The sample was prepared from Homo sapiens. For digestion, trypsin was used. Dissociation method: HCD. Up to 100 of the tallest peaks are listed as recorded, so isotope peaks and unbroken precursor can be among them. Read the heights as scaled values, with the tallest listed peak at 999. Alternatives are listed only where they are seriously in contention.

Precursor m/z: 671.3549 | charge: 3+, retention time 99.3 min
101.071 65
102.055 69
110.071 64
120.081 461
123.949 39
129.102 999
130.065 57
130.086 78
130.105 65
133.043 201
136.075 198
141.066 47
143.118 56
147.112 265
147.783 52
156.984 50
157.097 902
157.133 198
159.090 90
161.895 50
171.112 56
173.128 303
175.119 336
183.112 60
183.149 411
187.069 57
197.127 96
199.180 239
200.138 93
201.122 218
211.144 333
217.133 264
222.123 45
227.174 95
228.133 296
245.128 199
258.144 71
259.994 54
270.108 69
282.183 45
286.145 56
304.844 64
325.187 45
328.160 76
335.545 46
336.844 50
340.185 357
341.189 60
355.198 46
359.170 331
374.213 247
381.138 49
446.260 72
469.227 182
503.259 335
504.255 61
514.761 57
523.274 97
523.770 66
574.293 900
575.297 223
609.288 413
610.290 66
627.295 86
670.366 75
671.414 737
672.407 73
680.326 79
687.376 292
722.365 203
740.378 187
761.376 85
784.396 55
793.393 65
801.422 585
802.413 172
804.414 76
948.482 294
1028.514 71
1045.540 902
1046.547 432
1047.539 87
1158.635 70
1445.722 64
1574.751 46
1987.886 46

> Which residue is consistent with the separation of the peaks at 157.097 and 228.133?
gap=71.036; residue=alanine (A); residue mass=71.037

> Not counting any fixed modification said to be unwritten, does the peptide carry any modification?
Yes. What should be reported: carbamylation on the N-terminus.

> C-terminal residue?
Arginine, written R.

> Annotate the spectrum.
175.119  y(1) +R
374.213  y(3) +AQ
503.259  y(4) +E
574.293  y(5) +A
687.376  y(6) +L
801.422  y(7) +N
948.482  y(8) +F
1045.540  y(9) +P
523.274  y(9)++
1158.635  y(10) +L
1445.722  y(13) +EGT
157.097  b(1) +[Carbamyl]-I
228.133  b(2) +A
325.187  b(3) +P
286.145  y(2)-NH3
784.396  y(7)-NH3
1028.514  y(9)-NH3
514.761  y(9)-NH3++
129.102  a(1)
200.138  a(2)
183.149  internal PL-CO
187.069  internal EG
211.144  internal PL
217.133  internal PF-CO
245.128  internal PF
282.183  internal APL
340.185  internal PLE
359.170  internal PFN
469.227  internal PLEE
627.295  internal PLEEGT
101.071  Q immonium
102.055  E immonium
120.081  F immonium
130.105  a(1) 13C
341.189  internal PLE 13C
575.297  y(5) 13C
1046.547  y(9) 13C

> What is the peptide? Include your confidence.
[Carbamyl]-IAPLEEGTLPFNLAEAQR (0.99)

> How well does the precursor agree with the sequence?
Theoretical m/z 671.3531; mass error +2.7 ppm.

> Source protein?
Electrogenic aspartate/glutamate antiporter SLC25A13, mitochondrial (SLC25A13, Q9UJS0), residues 293 to 310.

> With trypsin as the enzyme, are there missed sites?
No, none.